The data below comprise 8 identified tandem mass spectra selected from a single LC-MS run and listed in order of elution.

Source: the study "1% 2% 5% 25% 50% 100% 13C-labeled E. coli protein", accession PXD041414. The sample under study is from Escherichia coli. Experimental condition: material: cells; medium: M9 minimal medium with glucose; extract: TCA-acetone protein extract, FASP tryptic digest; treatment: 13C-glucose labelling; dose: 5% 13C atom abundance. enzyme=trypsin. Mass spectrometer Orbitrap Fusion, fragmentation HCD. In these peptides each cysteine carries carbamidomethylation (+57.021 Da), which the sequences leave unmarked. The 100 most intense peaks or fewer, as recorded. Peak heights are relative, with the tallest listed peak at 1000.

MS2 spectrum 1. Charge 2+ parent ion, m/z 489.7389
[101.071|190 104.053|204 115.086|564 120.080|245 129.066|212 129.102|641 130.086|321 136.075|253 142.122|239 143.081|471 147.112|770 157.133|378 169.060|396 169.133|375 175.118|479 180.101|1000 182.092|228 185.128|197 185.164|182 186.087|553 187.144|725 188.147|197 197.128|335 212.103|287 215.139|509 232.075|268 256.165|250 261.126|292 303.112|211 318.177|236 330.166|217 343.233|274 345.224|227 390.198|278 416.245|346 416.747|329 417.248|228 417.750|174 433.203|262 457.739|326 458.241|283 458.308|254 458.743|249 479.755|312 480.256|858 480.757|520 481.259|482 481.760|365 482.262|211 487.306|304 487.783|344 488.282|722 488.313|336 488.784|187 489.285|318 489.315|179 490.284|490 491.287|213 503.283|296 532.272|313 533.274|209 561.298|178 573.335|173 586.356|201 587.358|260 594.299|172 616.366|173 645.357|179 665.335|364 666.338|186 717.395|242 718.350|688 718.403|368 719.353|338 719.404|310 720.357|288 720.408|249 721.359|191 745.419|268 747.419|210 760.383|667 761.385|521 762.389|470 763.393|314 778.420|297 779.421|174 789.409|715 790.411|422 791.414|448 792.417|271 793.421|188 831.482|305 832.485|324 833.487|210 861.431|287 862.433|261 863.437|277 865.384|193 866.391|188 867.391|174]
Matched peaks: 104.053 = immonium M | 129.102 = y1-H2O | 130.086 = y1-NH3 | 147.112 = y1 | 197.128 = b2-CH4SO | 261.126 = b2 | 457.739 = precursor-CH4SO²⁺ | 458.241 = precursor-CH4SO²⁺+i | 458.743 = precursor-CH4SO²⁺+2i | 718.350 = y6 | 719.353 = y6+i | 720.357 = y6+2i | 721.359 = y6+3i | 865.384 = y7 | 866.391 = y7+i | 867.391 = y7+2i
Possible identities:
- LM[Oxidation]ANEWAK: 0.90
Probably co-isolated: QAIANSFAR/2 at m/z 489.26, with 175.118 = y1 | 480.256 = y4 | 594.299 = y5 | 665.335 = y6 | 778.420 = y7

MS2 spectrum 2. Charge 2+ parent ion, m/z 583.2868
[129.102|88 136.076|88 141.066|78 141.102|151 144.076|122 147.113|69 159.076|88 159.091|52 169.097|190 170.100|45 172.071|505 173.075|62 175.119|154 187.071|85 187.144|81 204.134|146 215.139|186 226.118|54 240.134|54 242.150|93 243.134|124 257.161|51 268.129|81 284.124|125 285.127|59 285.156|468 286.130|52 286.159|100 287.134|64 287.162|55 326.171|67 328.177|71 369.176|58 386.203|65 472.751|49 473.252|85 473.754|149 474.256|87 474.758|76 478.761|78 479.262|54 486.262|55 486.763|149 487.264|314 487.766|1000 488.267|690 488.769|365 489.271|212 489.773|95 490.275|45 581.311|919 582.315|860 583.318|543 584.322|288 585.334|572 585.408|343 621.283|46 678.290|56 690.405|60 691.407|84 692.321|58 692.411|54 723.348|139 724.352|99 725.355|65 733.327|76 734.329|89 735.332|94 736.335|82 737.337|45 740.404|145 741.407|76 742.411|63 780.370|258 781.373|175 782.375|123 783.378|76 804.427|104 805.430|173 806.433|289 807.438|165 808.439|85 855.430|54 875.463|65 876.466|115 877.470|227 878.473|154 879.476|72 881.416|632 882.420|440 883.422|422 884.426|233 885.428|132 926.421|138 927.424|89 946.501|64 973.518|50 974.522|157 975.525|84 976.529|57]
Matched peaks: 129.102 = y1-H2O | 136.076 = immonium Y | 144.076 = a2 | 147.113 = y1 | 172.071 = b2 | 173.075 = b2+i | 204.134 = y2 | 257.161 = a3 | 268.129 = b3-NH3 | 285.156 = b3 | 286.159 = b3+i | 369.176 = b4-NH3 | 386.203 = b4 | 723.348 = y6 | 724.352 = y6+i | 725.355 = y6+2i | 780.370 = y7 | 781.373 = y7+i | 782.375 = y7+2i | 783.378 = y7+3i | 881.416 = y8 | 882.420 = y8+i | 883.422 = y8+2i | 884.426 = y8+3i
Possible identities:
- NGITGPCYVGK: 0.99

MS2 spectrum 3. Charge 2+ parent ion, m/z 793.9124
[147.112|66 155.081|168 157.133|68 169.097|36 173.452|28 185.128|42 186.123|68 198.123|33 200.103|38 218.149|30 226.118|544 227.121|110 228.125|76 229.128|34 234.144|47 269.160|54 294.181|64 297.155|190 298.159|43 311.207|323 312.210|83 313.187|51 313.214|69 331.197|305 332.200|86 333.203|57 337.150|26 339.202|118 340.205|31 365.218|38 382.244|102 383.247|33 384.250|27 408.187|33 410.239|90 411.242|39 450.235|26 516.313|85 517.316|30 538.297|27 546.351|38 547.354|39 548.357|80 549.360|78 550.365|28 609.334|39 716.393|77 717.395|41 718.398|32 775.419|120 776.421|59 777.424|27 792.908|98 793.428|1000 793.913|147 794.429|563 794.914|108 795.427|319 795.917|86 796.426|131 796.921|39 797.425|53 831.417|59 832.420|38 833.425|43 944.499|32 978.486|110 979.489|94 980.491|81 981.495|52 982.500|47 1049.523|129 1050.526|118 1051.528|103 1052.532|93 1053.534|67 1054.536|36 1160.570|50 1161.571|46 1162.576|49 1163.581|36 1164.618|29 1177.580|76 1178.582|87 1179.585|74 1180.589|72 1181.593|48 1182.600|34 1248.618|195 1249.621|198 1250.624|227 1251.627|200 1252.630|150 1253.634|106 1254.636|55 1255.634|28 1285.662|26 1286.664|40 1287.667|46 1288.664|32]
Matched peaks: 147.112 = y1 | 155.081 = b2 | 157.133 = internal-AI-CO | 169.097 = internal-PA | 185.128 = internal-AI | 186.123 = internal-GK | 198.123 = a3 | 200.103 = internal-AQ | 226.118 = b3 | 227.121 = b3+i | 234.144 = y2 | 311.207 = a4 | 312.210 = a4+i | 313.187 = y3-H2O | 331.197 = y3 | 332.200 = y3+i | 339.202 = b4 | 340.205 = b4+i | 382.244 = a5 | 383.247 = a5+i | 410.239 = b5 | 411.242 = b5+i | 516.313 = y5 | 517.316 = y5+i | 538.297 = b6 | 609.334 = b7 | 716.393 = y7 | 717.395 = y7+i | 718.398 = y7+2i | 793.913 = precursor²⁺ | 831.417 = y8 | 832.420 = y8+i | 978.486 = y9 | 979.489 = y9+i | 980.491 = y9+2i | 981.495 = y9+3i | 1049.523 = y10 | 1050.526 = y10+i | 1051.528 = y10+2i | 1052.532 = y10+3i | 1177.580 = y11 | 1178.582 = y11+i | 1179.585 = y11+2i | 1180.589 = y11+3i | 1248.618 = y12 | 1249.621 = y12+i | 1250.624 = y12+2i | 1251.627 = y12+3i
Possible identities:
- GPAIAQAFDAEGKPSK: 0.99

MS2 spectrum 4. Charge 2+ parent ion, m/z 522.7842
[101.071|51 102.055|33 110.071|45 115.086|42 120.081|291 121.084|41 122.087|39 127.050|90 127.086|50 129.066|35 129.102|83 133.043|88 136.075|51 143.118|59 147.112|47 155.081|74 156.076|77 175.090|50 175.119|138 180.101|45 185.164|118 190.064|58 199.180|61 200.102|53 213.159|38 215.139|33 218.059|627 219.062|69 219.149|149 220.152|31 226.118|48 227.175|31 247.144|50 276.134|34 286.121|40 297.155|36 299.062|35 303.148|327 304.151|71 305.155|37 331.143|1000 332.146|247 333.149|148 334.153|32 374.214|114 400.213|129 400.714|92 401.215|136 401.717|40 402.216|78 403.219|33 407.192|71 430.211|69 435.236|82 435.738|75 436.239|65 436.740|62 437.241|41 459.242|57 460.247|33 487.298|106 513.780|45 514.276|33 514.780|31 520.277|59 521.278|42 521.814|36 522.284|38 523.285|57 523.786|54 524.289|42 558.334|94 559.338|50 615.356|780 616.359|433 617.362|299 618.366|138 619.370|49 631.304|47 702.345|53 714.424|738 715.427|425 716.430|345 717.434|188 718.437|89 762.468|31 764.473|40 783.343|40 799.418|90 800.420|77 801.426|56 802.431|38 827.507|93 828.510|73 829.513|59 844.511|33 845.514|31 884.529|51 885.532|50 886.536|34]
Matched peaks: 101.071 = immonium Q | 129.066 = internal-GA | 133.043 = a1 | 175.119 = y1 | 185.164 = internal-IV-CO | 190.064 = a2 | 200.102 = internal-AQ | 213.159 = internal-IV | 218.059 = b2 | 219.062 = b2+i | 303.148 = a3 | 304.151 = a3+i | 331.143 = b3 | 332.146 = b3+i | 374.214 = y3 | 402.216 = a4 | 403.219 = a4+i | 430.211 = b4 | 487.298 = y4 | 513.780 = precursor-H2O²⁺ | 558.334 = y5 | 559.338 = y5+i | 615.356 = y6 | 616.359 = y6+i | 617.362 = y6+2i | 618.366 = y6+3i | 714.424 = y7 | 715.427 = y7+i | 716.430 = y7+2i | 717.434 = y7+3i | 827.507 = y8 | 828.510 = y8+i | 829.513 = y8+2i | 884.529 = y9 | 885.532 = y9+i | 886.536 = y9+2i
Possible identities:
- CGIVGAIAQR: 0.99

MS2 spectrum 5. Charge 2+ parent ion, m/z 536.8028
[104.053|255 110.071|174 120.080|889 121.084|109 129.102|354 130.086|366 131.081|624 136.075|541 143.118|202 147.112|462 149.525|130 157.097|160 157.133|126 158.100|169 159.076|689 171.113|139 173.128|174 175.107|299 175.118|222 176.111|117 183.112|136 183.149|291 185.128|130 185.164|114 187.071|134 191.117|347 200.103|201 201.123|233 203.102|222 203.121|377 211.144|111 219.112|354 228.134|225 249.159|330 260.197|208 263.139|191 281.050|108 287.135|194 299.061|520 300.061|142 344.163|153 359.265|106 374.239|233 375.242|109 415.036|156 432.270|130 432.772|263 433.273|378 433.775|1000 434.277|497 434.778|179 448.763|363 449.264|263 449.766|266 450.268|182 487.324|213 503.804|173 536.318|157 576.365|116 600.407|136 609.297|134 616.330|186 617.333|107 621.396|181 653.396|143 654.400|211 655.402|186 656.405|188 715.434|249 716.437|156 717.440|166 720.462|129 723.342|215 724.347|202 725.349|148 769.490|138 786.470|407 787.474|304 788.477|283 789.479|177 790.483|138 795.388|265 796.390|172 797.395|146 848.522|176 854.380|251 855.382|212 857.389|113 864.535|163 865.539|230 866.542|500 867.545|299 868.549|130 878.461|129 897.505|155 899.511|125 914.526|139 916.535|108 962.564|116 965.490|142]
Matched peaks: 129.102 = y1-H2O | 130.086 = y1-NH3 | 131.081 = a2 | 147.112 = y1 | 159.076 = b2 | 260.197 = y2 | 287.135 = b3 | 374.239 = y3 | 375.242 = y3+i | 448.763 = y8-H2O²⁺ | 449.264 = y8-H2O²⁺+i | 449.766 = y8-H2O²⁺+2i | 450.268 = y8-H2O²⁺+3i | 487.324 = y4 | 600.407 = y5 | 715.434 = y6 | 716.437 = y6+i | 786.470 = y7 | 787.474 = y7+i | 788.477 = y7+2i | 789.479 = y7+3i | 897.505 = y8-NH3 | 914.526 = y8
Possible identities:
- SAQADLLNLK: 0.99

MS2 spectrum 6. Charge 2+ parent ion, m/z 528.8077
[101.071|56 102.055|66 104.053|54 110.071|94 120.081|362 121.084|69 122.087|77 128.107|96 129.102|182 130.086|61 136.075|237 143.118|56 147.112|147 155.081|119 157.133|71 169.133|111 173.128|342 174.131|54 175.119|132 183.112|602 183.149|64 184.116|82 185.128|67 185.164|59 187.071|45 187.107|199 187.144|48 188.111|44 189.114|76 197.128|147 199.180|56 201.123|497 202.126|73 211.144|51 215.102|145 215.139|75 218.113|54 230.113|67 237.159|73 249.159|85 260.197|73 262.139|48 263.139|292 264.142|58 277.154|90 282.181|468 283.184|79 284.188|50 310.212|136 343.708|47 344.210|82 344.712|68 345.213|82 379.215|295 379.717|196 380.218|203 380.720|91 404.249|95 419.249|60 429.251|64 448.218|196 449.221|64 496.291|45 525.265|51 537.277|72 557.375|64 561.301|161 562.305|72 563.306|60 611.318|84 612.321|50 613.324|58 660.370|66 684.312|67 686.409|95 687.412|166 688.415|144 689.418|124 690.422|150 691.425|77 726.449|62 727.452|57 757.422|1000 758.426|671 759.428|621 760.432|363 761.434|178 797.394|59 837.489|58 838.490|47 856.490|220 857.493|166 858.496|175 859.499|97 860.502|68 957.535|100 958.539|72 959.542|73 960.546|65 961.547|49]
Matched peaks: 129.102 = y1-H2O | 130.086 = y1-NH3 | 147.112 = y1 | 169.133 = internal-VP-CO | 173.128 = a2 | 174.131 = a2+i | 183.112 = b2-H2O | 184.116 = b2-H2O+i | 197.128 = internal-VP | 201.123 = b2 | 202.126 = b2+i | 262.139 = y2 | 282.181 = b3-H2O | 283.184 = b3-H2O+i | 310.212 = internal-PVL | 379.215 = y6²⁺ | 379.717 = y6²⁺+i | 448.218 = y3 | 449.221 = y3+i | 496.291 = internal-PVLW | 561.301 = y4 | 562.305 = y4+i | 611.318 = internal-PVLWD | 612.321 = internal-PVLWD+i | 660.370 = y5 | 757.422 = y6 | 758.426 = y6+i | 759.428 = y6+2i | 760.432 = y6+3i | 856.490 = y7 | 857.493 = y7+i | 858.496 = y7+2i | 859.499 = y7+3i | 957.535 = y8 | 958.539 = y8+i | 959.542 = y8+2i | 960.546 = y8+3i
Possible identities:
- VTVPVLWDK: 0.99

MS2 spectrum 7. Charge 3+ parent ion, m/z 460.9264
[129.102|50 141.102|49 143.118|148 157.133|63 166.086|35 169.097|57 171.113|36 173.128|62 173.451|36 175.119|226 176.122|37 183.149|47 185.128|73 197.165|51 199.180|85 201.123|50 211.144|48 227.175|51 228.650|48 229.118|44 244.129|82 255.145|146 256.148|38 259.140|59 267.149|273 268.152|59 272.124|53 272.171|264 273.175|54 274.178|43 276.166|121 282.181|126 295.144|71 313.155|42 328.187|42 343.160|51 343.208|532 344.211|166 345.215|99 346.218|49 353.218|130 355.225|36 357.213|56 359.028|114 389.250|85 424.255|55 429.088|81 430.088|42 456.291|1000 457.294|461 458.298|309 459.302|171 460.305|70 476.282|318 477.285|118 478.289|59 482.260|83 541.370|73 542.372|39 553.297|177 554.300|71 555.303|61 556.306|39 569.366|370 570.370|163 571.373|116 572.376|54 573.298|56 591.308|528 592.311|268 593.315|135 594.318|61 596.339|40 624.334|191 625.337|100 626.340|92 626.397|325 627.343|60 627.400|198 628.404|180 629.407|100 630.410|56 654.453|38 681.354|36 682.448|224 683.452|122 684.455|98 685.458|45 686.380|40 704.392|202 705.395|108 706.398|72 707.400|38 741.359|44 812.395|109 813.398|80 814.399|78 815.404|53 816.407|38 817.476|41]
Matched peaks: 141.102 = a2 | 143.118 = internal-GI-CO | 157.133 = internal-LA-CO | 169.097 = b2 | 171.113 = internal-GI | 175.119 = y1 | 176.122 = y1+i | 183.149 = internal-PL-CO | 185.128 = internal-LA | 199.180 = internal-II-CO | 211.144 = internal-PL | 227.175 = internal-II | 228.650 = y4²⁺ | 255.145 = y2-NH3 | 256.148 = y2-NH3+i | 272.124 = internal-AAE | 272.171 = y2 | 273.175 = y2+i | 282.181 = b3 | 343.160 = internal-AAEA | 343.208 = y3 | 344.211 = y3+i | 353.218 = b4 | 424.255 = b5 | 456.291 = y4 | 457.294 = y4+i | 482.260 = internal-PLAAE | 553.297 = b6 | 554.300 = b6+i | 596.339 = a7 | 624.334 = b7 | 625.337 = b7+i | 626.397 = y6 | 627.400 = y6+i | 812.395 = b9 | 813.398 = b9+i | 814.399 = b9+2i | 815.404 = b9+3i
Possible identities:
- APLAAEAMGIIAPR: 0.99

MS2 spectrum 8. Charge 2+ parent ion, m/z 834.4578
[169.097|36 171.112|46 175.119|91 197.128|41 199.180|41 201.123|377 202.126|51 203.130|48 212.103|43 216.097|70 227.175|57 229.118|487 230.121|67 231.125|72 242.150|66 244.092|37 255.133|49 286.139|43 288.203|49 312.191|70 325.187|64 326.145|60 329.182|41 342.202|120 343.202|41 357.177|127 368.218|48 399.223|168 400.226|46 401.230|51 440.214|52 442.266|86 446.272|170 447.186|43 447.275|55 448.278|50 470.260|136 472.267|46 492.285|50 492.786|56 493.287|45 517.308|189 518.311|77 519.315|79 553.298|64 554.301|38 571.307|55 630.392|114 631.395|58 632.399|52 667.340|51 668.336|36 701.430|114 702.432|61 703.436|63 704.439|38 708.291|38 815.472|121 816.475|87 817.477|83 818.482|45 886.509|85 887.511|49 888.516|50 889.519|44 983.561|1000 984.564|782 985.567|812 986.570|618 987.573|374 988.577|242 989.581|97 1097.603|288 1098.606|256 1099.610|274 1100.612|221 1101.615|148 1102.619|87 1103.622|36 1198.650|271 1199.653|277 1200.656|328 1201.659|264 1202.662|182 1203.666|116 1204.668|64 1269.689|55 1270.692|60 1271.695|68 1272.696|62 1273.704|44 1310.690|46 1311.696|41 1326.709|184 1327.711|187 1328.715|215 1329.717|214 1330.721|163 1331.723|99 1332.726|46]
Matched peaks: 169.097 = internal-PA | 171.112 = internal-LG | 175.119 = y1 | 199.180 = internal-LL-CO | 201.123 = a2 | 202.126 = a2+i | 212.103 = internal-NP | 216.097 = internal-TN | 227.175 = internal-LL | 229.118 = b2 | 230.121 = b2+i | 242.150 = internal-LGA | 288.203 = y2 | 342.202 = b3 | 343.202 = b3+i | 399.223 = b4 | 400.226 = b4+i | 442.266 = a5 | 446.272 = y4 | 447.275 = y4+i | 470.260 = b5 | 492.285 = y10²⁺ | 492.786 = y10²⁺+i | 493.287 = y10²⁺+2i | 517.308 = y5 | 518.311 = y5+i | 553.298 = b6-H2O | 554.301 = b6-H2O+i | 571.307 = b6 | 630.392 = y6 | 631.395 = y6+i | 667.340 = b7-H2O | 701.430 = y7 | 702.432 = y7+i | 815.472 = y8 | 816.475 = y8+i | 817.477 = y8+2i | 818.482 = y8+3i | 886.509 = y9 | 887.511 = y9+i | 888.516 = y9+2i | 889.519 = y9+3i | 983.561 = y10 | 984.564 = y10+i | 985.567 = y10+2i | 986.570 = y10+3i | 1097.603 = y11 | 1098.606 = y11+i | 1099.610 = y11+2i | 1100.612 = y11+3i | 1198.650 = y12 | 1199.653 = y12+i | 1200.656 = y12+2i | 1201.659 = y12+3i | 1269.689 = y13 | 1270.692 = y13+i | 1271.695 = y13+2i | 1272.696 = y13+3i | 1326.709 = y14 | 1327.711 = y14+i | 1328.715 = y14+2i | 1329.717 = y14+3i
Possible identities:
- DLLGATNPANALAGTLR: 0.99